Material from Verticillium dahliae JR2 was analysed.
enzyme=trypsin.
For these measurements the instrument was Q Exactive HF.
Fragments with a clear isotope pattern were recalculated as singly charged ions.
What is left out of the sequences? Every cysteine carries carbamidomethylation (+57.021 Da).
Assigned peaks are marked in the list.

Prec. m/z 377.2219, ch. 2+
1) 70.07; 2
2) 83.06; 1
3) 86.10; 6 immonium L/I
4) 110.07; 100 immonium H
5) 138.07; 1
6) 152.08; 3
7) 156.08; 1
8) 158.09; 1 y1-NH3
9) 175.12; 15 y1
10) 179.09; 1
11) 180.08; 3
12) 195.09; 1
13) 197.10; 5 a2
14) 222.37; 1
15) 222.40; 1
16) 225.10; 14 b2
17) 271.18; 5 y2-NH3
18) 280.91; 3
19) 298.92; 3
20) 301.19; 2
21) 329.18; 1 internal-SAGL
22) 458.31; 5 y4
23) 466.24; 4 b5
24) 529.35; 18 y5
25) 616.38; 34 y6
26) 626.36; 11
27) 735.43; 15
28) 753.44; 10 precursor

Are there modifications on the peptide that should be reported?
No, nothing to report.

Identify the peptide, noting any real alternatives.
HSAGLIR
Probability correct: 0.99
Other possibilities: none

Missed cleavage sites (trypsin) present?
No, none.

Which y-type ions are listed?
y1, y4, y5 and y6.

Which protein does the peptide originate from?
Uncharacterized protein (BJF96_g1462, A0A2J8CEZ0), residues 26 to 32.

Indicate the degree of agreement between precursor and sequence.
Compared with the calculated m/z (377.2219), the error amounts to -0.1 ppm.